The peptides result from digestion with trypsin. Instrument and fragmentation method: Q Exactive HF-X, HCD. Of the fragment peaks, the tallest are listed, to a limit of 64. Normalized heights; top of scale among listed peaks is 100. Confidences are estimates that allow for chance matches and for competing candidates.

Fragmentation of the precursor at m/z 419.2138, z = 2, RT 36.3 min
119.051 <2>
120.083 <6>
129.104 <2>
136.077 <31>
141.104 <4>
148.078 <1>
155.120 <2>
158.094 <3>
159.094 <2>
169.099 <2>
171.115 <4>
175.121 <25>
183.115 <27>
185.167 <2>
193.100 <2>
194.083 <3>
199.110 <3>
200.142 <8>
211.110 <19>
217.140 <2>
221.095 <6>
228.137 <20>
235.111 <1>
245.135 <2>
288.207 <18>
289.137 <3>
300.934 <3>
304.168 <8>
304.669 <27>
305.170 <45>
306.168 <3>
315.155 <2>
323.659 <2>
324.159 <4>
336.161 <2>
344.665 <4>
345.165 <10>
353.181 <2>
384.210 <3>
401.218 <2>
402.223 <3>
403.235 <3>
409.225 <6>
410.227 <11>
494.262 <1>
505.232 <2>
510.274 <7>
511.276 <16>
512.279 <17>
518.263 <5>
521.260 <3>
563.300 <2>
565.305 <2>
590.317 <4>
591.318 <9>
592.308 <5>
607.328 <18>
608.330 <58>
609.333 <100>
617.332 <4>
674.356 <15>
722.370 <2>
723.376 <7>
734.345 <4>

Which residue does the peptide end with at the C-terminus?
Arginine (R).

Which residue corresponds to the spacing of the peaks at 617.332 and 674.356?
The gap amounts to 57.024; the matching residue is glycine (G) at residue mass 57.021.

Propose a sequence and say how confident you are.
YGVDDIR
Estimated confidence: very high

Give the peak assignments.
immonium Y 136.077; y1-NH3 158.094; y1 175.121; a2 193.100; b2 221.095; y2 288.207; y3 403.235; y4 518.263; y5 617.332; y6 674.356

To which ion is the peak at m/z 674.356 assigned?
You are looking at y6 at m/z 674.356, which corresponds to the last 6 residues (GVDDIR), charge 1+.

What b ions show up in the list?
b2.